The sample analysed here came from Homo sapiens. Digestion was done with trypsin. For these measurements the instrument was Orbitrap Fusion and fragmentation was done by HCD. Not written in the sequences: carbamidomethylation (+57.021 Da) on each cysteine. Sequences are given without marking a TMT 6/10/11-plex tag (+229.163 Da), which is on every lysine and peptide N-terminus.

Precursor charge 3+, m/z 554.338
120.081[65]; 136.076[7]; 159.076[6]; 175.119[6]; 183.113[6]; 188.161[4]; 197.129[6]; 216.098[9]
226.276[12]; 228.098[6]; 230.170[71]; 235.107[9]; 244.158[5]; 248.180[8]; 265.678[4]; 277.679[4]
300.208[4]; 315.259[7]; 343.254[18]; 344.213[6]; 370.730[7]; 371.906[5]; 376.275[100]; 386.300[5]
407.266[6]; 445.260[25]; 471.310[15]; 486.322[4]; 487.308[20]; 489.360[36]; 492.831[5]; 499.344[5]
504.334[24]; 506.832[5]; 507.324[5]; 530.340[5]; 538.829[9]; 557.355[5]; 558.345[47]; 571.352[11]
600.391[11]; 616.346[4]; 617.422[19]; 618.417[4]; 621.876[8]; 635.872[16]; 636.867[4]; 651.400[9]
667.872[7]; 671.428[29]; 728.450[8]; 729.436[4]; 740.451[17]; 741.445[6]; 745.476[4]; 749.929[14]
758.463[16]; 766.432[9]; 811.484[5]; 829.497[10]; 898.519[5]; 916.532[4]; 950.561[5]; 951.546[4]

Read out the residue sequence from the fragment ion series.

The precursor has m/z 554.338 and charge 3+, which gives a neutral mass of 1659.992 Da.

y series from the C-terminal end, starting value H2O + H+ (19.018):
y1 376.275: +357.257 = K(+229.16)
y2 489.360: +113.085 = L/I
y3 617.422: +128.062 = Q
y4 745.476: +128.054 = Q
How far from the last y ion to MH+? 915.52 = a gap, not read here

With a proton (1.007) as the starting point, the b ladder from the N-terminus reads:
b1 344.213: +343.206 = N with the terminal +229.16
b2 445.260: +101.047 = T
b3 558.345: +113.085 = L/I
b4 671.428: +113.083 = L/I
b5 758.463: +87.035 = S
b6 829.497: +71.034 = A
b7 916.532: +87.035 = S

Peptide matched to the spectrum: NTLISASQQLK, computed mass 1659.993 Da. Note that the steps do not separate L from I.

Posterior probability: 99%
Labelled peaks: 376.275 [y1], 489.360 [y2], 617.422 [y3], 745.476 [y4], 344.213 [b1], 445.260 [b2], 558.345 [b3], 671.428 [b4], 758.463 [b5], 829.497 [b6], 916.532 [b7], 600.391 [y3-NH3], 728.450 [y4-NH3], 740.451 [b5-H2O], 811.484 [b6-H2O], 898.519 [b7-H2O], 159.076 [internal SA], 216.098 [internal SQ], 230.170 [cleaved tag]